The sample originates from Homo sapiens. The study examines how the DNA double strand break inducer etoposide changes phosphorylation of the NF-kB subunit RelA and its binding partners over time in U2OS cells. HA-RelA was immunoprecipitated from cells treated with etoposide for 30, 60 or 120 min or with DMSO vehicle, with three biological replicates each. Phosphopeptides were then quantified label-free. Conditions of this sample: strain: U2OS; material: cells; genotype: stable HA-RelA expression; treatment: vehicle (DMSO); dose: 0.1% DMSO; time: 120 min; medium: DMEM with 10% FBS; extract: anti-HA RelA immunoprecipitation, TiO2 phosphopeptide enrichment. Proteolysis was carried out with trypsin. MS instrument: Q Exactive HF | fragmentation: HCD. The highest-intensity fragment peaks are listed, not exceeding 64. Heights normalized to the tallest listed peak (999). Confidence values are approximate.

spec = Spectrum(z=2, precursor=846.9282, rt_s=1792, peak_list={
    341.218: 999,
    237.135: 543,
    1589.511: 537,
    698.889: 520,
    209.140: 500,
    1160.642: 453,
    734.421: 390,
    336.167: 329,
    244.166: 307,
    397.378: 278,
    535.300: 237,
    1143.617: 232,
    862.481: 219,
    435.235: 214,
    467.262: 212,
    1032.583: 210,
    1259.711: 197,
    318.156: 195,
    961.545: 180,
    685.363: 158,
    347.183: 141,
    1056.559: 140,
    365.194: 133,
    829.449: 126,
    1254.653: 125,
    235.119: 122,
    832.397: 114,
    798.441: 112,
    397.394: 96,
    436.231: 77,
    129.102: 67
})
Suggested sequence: TPHVQAVQGPLGS(+79.97)PPK
Match probability: 99%
Runners-up: -
Mods: phosphorylation on S13
Chemical formula: C72H118N21O24P
Error: +1.3 ppm
Protein: Plectin (PLEC, Q15149)
Location: 113-128
Organism: Homo sapiens
Neutral mass: 1691.842 Da
Marked peaks: 244.17: y2 | 341.22: y3 | 832.40: y8 | 336.17: b3 | 435.24: b4 | 129.10: y1-H2O | 467.26: y5-H3PO4 | 734.42: y8-H3PO4 | 862.48: y9-H3PO4 | 961.55: y10-H3PO4 | 1032.58: y11-H3PO4 | 1160.64: y12-H3PO4 | 1259.71: y13-H3PO4 | 698.89: y14-H3PO4(2+) | 318.16: b3-H2O | 1254.65: b13-H3PO4 | 209.14: int(HV-CO) | 235.12: int(PH) | 237.14: int(HV) | 365.19: int(HVQ) | 436.23: int(HVQA)